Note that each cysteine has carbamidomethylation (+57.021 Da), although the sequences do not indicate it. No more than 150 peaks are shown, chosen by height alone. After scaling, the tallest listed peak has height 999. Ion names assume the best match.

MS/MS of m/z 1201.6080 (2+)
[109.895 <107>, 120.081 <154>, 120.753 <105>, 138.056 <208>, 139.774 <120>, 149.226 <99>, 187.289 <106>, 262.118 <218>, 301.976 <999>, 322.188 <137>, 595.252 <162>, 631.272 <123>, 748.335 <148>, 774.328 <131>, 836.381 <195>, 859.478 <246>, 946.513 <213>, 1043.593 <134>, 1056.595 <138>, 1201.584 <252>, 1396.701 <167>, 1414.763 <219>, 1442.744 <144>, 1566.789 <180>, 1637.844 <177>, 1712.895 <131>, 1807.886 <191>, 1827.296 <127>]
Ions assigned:
imm. F	120.081
y2	322.188
b5	595.252
b7-NH3	748.335
y7	859.478
y8	946.513
y11	1396.701
y13	1566.789
y14	1637.844
Best candidate: AM[Oxidation]YNVGLAGLTYWSPNVNIFR
Match probability: 90%
Formula: C111H164N28O30S
Theoretical neutral mass: 2401.1889 Da
Mass error: +5.2 ppm
Explained intensity: 30%
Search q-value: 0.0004
Order not shown by the fragments: A1-V5, G6-L7, G9-L10, T11-W13, P15-I19, F20-R21

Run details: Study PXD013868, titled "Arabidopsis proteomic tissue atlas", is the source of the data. Sample organism: Arabidopsis thaliana. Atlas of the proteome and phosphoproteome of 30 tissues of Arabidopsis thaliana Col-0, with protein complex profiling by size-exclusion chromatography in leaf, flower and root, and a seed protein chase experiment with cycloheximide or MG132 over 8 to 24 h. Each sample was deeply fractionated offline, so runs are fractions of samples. Digest: trypsin. Data were collected with HCD fragmentation on Q Exactive HF.